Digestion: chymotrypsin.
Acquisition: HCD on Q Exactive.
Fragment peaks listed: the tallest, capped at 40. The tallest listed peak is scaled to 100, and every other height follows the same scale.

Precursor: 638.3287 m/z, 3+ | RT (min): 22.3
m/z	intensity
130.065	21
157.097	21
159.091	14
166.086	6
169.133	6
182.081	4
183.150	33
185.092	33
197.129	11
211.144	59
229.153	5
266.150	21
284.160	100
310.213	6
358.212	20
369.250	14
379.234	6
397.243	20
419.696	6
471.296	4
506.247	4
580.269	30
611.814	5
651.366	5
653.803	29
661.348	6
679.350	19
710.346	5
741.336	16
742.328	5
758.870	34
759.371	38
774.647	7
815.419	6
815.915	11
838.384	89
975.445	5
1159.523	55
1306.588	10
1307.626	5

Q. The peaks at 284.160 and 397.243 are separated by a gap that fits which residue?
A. It works out to 113.083, which fits leucine or isoleucine (L/I) (residue mass 113.084).

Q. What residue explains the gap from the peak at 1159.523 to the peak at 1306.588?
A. The match is phenylalanine (F): gap 147.065, residue mass 147.068.

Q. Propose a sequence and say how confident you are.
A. SPVLPLFPSHPPGGPHGGY
How sure: confident, 99%

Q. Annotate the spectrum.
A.
ion	m/z
a2	157.097
internal PV-CO	169.133
y1	182.081
internal LP-CO	183.150
b2	185.092
internal PV	197.129
internal LP	211.144
b3-H2O	266.150
b3	284.160
internal PVL	310.213
internal PLF	358.212
a4	369.250
b4-H2O	379.234
b4	397.243
y9 2+	419.696
internal LPLF	471.296
y12 2+	580.269
y13 2+	653.803
y14 2+	710.346
y8	741.336
y15 2+	758.870
y15 2+ M+1	759.371
y16 2+	815.419
y16 2+ M+1	815.915
y9	838.384
y10	975.445
y12	1159.523
y13	1306.588

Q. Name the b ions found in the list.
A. b2, b3 and b4.